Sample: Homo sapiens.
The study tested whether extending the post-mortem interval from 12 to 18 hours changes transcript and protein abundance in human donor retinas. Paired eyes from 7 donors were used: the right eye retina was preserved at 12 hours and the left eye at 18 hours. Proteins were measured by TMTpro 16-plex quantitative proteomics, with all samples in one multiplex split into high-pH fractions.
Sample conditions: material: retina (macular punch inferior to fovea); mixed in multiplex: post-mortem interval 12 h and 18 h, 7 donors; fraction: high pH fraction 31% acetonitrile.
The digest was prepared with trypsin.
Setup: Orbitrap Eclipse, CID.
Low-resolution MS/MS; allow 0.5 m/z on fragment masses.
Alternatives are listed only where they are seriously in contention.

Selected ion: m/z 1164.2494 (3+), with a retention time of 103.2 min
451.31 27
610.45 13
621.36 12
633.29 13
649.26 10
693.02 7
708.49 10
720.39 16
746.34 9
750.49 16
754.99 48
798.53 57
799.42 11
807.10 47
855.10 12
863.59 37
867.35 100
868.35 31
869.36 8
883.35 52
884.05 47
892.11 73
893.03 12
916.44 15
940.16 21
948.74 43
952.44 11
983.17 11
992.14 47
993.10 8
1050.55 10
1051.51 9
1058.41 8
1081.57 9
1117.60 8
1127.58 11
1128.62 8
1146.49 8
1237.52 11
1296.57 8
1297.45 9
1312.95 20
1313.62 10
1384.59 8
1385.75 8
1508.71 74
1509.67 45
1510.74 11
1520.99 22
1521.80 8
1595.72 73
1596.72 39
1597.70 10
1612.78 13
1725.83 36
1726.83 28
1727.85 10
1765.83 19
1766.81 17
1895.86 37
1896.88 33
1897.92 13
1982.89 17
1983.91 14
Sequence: [TMTpro]-MNVAM[Oxidation]PSWFDIIGLSPDSQEDESGIK[TMTpro], fairly confident, 85%; [TMTpro]-M[Oxidation]NVAMPSWFDIIGLSPDSQEDESGIK[TMTpro], doubtful, 15%
Intensity explained: 82%
Cleavages seen: 17 of 25
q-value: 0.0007
Protein's organism: Homo sapiens
Measured neutral mass: 3489.726 Da
Specificity: one end was not made by the enzyme
Peak labels under the best match:
ion	m/z
y1	451.31
y3	621.36
b3	649.26
b9^2	693.02
y4	708.49
b4	720.39
b10^2	750.49
y11^2	754.99
y12^2	798.53
b11^2	807.10
y13^2	855.10
b12^2	863.59
b5	867.35
b5 iso1	868.35
y14^2	883.35
b13^2	892.11
y15^2	940.16
b14^2	948.74
y6	952.44
b15-H2O^2	983.17
b15^2	992.14
y7	1081.57
y18^2	1127.58
b8	1237.52
y9	1296.57
y21^2	1312.95
b9	1384.59
y11	1508.71
y11 iso1	1509.67
b25^2	1520.99
y12	1595.72
y12 iso1	1596.72
b11	1612.78
b12	1725.83
b12 iso1	1726.83
y14	1765.83
y14 iso1	1766.81
b14	1895.86
b14 iso1	1896.88
b15	1982.89
b15 iso1	1983.91